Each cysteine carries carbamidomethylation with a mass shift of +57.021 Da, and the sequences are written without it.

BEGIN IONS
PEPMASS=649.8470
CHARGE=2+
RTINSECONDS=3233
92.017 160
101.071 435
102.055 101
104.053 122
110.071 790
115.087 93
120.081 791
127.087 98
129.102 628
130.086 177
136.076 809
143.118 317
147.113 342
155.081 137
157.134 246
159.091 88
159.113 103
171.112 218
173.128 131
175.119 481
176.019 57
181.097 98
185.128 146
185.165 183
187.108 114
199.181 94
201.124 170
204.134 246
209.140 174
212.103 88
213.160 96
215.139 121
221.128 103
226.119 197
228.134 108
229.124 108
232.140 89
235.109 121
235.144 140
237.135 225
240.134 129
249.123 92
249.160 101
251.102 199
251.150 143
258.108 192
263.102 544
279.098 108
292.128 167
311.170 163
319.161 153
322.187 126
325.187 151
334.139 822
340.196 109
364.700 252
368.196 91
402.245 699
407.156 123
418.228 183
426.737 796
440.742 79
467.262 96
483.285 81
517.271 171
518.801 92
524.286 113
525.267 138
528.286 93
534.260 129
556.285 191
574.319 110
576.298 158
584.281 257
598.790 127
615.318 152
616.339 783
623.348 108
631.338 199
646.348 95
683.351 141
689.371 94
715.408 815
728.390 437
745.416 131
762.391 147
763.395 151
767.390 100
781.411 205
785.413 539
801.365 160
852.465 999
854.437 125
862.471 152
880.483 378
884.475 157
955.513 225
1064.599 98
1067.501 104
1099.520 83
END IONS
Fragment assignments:
y1 +R	175.119
y4 +GVA	402.245
y5 +D	517.271
y6 +V	616.339
y7 +V	715.408
y8 +H	852.465
y8^2+	426.737
y10^2+ +AI	518.801
b2 +FD	263.102
b3 +A	334.139
b5 +IH	584.281
b6 +V	683.351
y8-NH3^2+	418.228
a2	235.109
a5	556.285
internal GVA	228.134
internal AIH	322.187
immonium H	110.071
immonium F	120.081
Match: FDAIHVVDGVAR
Est. probability: 99%
Mods: none
Monoisotopic mass: 1297.6779 Da
Intensity explained: 39%
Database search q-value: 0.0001
Order not shown by the fragments: F1-D2, G9-A11

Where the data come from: The sample: organism: human gut metagenome; material: feces; clinical group: healthy; extract: protein fraction from sequential DNA/RNA/protein extraction, in-gel tryptic digest. The proteins underwent trypsin digestion. Acquired on Q Exactive HF.